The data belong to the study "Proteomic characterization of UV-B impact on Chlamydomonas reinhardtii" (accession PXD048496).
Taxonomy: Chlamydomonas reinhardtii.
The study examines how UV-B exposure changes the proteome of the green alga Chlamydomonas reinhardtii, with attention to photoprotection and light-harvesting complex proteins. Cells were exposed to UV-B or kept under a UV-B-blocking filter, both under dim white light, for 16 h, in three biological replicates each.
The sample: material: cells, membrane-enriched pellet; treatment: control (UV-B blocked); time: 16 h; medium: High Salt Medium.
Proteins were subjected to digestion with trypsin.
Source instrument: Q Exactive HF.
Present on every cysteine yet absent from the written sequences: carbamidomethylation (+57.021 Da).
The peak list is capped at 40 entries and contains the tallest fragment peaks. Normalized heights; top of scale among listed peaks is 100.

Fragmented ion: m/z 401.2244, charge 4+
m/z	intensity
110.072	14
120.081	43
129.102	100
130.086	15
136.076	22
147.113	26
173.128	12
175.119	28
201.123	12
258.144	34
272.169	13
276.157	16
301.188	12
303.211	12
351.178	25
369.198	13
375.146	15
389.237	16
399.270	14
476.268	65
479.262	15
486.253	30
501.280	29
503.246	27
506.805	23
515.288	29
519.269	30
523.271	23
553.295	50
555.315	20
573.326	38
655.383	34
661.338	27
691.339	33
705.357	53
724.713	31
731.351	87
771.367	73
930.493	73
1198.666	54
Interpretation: AKSSEALKDVPSLEK
How sure: 0.99
Next best: nothing close
Elemental formula: C69H120N18O25; Precursor mass error: +0.8 ppm; Share of listed intensity explained: 36%; Bond coverage: 7 of 14; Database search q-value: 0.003
Peaks accounted for: 147.11 [y1], 276.16 [y2], 389.24 [y3], 476.27 [y4], 573.33 [y5], 503.25 [b5], 930.49 [b9], 515.29 [b10++], 129.10 [y1-H2O], 130.09 [y1-NH3], 258.14 [y2-H2O], 555.32 [y5-H2O]